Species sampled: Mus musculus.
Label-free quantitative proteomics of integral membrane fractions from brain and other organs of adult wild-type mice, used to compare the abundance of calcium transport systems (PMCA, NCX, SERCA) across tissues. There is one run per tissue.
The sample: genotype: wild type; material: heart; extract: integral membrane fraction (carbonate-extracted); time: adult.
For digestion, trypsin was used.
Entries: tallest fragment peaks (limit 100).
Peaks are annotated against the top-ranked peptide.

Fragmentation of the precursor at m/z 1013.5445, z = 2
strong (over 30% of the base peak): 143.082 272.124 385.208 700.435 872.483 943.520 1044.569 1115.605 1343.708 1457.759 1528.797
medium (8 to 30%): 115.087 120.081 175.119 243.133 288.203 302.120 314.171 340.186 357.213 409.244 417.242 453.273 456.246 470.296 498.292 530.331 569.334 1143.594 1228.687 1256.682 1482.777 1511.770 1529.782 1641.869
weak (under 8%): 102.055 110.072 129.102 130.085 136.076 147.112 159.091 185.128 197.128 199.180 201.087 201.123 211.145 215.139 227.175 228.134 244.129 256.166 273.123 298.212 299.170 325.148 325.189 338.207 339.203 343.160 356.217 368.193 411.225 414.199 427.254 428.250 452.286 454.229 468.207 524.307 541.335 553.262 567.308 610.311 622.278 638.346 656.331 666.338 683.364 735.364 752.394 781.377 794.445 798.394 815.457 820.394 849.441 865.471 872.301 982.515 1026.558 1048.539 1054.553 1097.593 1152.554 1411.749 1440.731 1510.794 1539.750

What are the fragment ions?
{"y1+": 175.119, "y2+": 288.203, "y3+": 417.242, "y4+": 530.331, "y6+": 700.435, "y7+": 815.457, "y8+": 872.483, "y9+": 943.520, "y10+": 1044.569, "y11+": 1115.605, "y12+": 1228.687, "y13+": 1343.708, "y14+": 1457.759, "y15+": 1528.797, "y16+": 1641.869, "b2+": 143.082, "b3+": 272.124, "b4+": 385.208, "b5+": 498.292, "b6+": 569.334, "b8+": 798.394, "b10+": 982.515, "y10-H2O+": 1026.558, "y11-H2O+": 1097.593, "y14-NH3+": 1440.731, "y15-H2O+": 1510.794, "y15-NH3+": 1511.770, "b8-NH3+": 781.377, "a2+": 115.087, "a3+": 244.129, "a4+": 357.213, "a5+": 470.296, "a6+": 541.335, "int. IA": 185.128, "int. LI-CO": 199.180, "int. AE": 201.087, "int. EL-CO": 215.139, "int. LI": 227.175, "int. EL": 243.133, "int. LIA": 298.212, "int. IAN": 299.170, "int. AEL": 314.171, "int. NS[Formyl]L-H2O": 325.148, "int. ELI-H2O": 338.207, "int. NS[Formyl]L": 343.160, "int. ELI": 356.217, "int. IANS[Formyl]": 414.199, "int. AELI": 427.254, "imm. E": 102.055}

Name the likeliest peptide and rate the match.
AAELIANS[Formyl]LATAGDGLIELR
P(correct): 90%
Alternative assignments: -

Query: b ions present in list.
b2, b3, b4, b5, b6, b8 and b10.

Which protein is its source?
Prohibitin 1 (Phb1, P67778), residues 220 to 239 (other genes whose proteins hold it: 1).